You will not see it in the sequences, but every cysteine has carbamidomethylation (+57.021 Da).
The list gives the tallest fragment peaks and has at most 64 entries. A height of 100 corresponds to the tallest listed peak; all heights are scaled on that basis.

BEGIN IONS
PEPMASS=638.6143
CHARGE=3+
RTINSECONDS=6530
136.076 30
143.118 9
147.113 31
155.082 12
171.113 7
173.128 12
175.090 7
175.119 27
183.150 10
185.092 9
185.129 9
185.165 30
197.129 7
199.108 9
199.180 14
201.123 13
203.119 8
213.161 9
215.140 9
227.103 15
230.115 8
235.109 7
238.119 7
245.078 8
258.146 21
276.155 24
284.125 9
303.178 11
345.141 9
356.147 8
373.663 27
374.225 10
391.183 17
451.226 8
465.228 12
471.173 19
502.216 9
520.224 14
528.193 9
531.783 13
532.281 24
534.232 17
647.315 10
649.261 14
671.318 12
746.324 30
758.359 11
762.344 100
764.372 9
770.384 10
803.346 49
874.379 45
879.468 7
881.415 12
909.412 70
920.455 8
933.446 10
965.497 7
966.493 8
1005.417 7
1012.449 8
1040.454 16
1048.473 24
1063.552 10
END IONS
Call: FRDDLDFMAGPEEDEK - confident
Molecular formula: C82H120N20O31S | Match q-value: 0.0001 | Protein: Eukaryotic translation initiation factor 3 subunit C (eif-3.C, O02328) | Protein positions: 33-48 | Organism: Caenorhabditis elegans | Precursor neutral mass: 1912.821 Da | Order taken from the database: F1-D4
Peak annotations: b6 (762.344); b7 (909.412); y7 (803.346); y8 (874.379); y1 (147.113); y6 (746.324); y6^2 (373.663); y2 (276.155); y2-H2O (258.146); internal PEED (471.173); y3 (391.183); b4 (534.232); b8 (1040.454); internal PE (227.103); y4 (520.224); y5 (649.261); internal GP (155.082); a7 (881.415); b5 (647.315); internal PE-CO (199.108); y4-H2O (502.216); internal GPE (284.125); internal PEE (356.147); internal ED (245.078); y9 (1005.417)

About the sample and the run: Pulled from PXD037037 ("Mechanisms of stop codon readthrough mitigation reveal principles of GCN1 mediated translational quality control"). Species in the dataset: Caenorhabditis elegans and Homo sapiens. Digest: trypsin. Fragmentation was carried out by HCD, with Q Exactive HF as the instrument.